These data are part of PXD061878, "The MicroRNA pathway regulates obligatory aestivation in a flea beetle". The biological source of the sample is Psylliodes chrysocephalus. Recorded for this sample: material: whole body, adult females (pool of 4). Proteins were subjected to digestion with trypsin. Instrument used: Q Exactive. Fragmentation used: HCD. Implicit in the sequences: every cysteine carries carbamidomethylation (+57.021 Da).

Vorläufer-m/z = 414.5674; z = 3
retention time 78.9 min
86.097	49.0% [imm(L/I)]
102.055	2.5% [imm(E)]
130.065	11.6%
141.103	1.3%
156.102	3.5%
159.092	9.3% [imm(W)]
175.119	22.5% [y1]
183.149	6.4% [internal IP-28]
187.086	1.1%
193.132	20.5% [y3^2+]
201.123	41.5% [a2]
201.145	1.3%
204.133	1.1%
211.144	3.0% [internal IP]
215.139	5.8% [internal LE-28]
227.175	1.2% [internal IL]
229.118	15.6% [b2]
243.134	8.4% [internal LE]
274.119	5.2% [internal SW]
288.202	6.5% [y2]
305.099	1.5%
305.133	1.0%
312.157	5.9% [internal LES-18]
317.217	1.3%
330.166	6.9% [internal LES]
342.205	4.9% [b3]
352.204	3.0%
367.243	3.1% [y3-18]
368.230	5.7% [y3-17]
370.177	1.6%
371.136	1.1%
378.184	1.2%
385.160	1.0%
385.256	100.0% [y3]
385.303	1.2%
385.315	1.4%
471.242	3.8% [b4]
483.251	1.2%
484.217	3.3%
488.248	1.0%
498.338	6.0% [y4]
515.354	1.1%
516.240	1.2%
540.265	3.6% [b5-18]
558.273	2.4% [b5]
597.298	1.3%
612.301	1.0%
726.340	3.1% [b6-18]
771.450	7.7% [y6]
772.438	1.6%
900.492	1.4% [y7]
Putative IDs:
* DILESWIPIR - 0.99
Modifications: none
Theoretical neutral mass: 1240.6816 Da
Precursor mass error: -1.0 ppm
Matched intensity: 88%
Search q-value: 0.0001
Neutral mass: 1240.680 Da